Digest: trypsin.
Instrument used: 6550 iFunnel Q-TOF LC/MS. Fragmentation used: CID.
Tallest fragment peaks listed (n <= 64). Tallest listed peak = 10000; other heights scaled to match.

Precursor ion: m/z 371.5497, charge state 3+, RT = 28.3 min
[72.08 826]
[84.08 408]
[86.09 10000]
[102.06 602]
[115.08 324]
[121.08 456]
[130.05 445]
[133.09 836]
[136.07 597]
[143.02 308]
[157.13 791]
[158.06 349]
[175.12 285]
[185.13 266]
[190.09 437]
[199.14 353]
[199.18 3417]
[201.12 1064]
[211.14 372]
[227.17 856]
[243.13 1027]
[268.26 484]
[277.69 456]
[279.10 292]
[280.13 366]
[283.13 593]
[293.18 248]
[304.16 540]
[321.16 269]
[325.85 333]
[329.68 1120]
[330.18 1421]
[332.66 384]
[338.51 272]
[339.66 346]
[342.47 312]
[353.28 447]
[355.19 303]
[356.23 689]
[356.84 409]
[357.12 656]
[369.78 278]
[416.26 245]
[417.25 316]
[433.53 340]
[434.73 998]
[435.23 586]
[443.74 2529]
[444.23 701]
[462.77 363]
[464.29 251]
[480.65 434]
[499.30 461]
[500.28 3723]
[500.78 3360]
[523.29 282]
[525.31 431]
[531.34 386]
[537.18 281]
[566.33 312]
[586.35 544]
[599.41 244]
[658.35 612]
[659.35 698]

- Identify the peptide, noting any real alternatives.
  ILEVPKEER (confidence 90%)

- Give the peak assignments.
  86.09 (imm(L/I)), 500.28 (y8^2+), 199.18 (a2), 443.74 (y7^2+), 329.68 (y5^2+), 243.13 (internal LE), 434.73 (y7-H2O^2+), 227.17 (b2), 72.08 (imm(V)), 658.35 (y5), 102.06 (imm(E)), 435.23 (y7-NH3^2+), 304.16 (y2), 175.12 (y1)

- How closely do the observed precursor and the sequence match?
  Calculation gives m/z 371.5485, hence an error of +3.2 ppm.

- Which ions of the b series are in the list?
  b2.

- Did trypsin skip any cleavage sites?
  The sequence shows 1: after K6.